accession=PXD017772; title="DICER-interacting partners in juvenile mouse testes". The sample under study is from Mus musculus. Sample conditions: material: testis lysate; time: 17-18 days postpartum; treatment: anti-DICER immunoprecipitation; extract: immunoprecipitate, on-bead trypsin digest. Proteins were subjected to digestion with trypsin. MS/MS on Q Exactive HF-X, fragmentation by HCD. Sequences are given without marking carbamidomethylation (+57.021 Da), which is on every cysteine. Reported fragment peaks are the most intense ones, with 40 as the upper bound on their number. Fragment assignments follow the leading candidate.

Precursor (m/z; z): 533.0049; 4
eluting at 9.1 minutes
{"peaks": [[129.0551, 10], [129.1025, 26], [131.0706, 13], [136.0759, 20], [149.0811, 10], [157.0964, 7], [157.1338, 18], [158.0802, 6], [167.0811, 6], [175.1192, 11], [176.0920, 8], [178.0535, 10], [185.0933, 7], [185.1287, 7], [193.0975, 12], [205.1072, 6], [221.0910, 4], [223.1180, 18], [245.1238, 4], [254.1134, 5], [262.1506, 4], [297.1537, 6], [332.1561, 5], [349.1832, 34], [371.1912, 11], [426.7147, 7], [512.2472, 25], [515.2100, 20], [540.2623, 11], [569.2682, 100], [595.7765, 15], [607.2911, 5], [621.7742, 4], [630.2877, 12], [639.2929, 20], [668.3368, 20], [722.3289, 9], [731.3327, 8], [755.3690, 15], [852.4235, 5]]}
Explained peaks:
y1 +R 175.12
y2 +S 262.15
y3 +S 349.18
y4 +Y 512.25
y5 +G 569.27
y6 +V 668.34
y7 +S 755.37
y8 +P 852.42
y8^2 426.71
b2 +AL 185.13
b10^2 595.78
b11^2 +S 639.29
b13^2 +PS 731.33
y2-17 245.12
y3-17 332.16
b11-18^2 630.29
b13-18^2 722.33
a2 157.13
internal VG-28 129.10
internal VG 157.10
internal SP-18 167.08
internal SP 185.09
internal GY-28 193.10
internal GY 221.09
internal SPSV 371.19
immonium Y 136.08
Candidates, best first:
- ALKDRM[+15.9949]DSEQSPSVGYSSR - 99%
Calculated mass: 2127.9855 Da | Error: +2.3 ppm | Intensity explained: 76% | Taxon: Mus musculus | Observed mass: 2127.990 Da | Order not fixed by the main ion series: A1-L2, K3-Q10